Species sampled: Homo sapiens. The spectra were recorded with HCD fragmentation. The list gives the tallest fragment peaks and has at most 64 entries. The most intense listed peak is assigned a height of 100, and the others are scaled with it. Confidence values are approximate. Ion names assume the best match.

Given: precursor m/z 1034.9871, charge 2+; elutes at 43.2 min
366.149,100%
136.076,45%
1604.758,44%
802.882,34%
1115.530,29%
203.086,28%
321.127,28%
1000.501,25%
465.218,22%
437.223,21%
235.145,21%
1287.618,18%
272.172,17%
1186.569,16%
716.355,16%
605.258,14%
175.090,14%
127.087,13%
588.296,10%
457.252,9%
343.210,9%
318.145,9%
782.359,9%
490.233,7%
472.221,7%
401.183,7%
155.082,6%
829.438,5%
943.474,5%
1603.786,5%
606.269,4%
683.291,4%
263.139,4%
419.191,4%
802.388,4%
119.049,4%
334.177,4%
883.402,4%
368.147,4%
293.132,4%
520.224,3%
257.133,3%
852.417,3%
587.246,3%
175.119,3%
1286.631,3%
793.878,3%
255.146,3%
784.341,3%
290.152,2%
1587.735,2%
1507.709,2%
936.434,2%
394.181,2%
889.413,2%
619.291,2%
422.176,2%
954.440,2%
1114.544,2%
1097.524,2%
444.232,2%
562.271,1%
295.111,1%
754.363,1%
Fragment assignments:
y1 +R: 175.119
y2 +P: 272.172
y3 +A: 343.210
y4 +N: 457.252
y5 +M: 588.296
y6 +Q: 716.355
y7 +I: 829.438
y8 +N: 943.474
y9 +G: 1000.501
y10 +N(deam): 1115.530
y11 +A: 1186.569
y12 +T: 1287.618
y14 +GY: 1507.709
y14^2+: 754.363
y15 +P: 1604.758
y15^2+: 802.882
y16^2+ +V: 852.417
b2 +AM: 203.086
b3 +Y: 366.149
b4 +V: 465.218
b5 +P: 562.271
b6 +G: 619.291
b7 +Y: 782.359
b8 +T: 883.402
b9 +A: 954.440
y2-NH3: 255.146
y15-NH3: 1587.735
y15-H2O^2+: 793.878
b9-H2O: 936.434
a2: 175.090
a4: 437.223
int. PG-CO: 127.087
int. PG: 155.082
int. YV-CO: 235.145
int. YV: 263.139
int. MY: 295.111
int. PGY: 318.145
int. MYV: 394.181
int. PGYT: 419.191
int. PGYTA: 490.233
int. PGYTAN(deam): 605.258
immonium Y: 136.076
Top candidate: AMYVPGYTAN(deam)GNIQMNAPR
Match probability: 99%
Modified residues: deamidation on N10 | Theoretical neutral mass: 2067.9506 Da | Precursor mass error: +4.4 ppm | Cleavages seen: 17 of 18 | From protein: Calcium-activated chloride channel regulator 2 (CLCA2, Q9UQC9) | Species: Homo sapiens | Precursor neutral mass: 2067.960 Da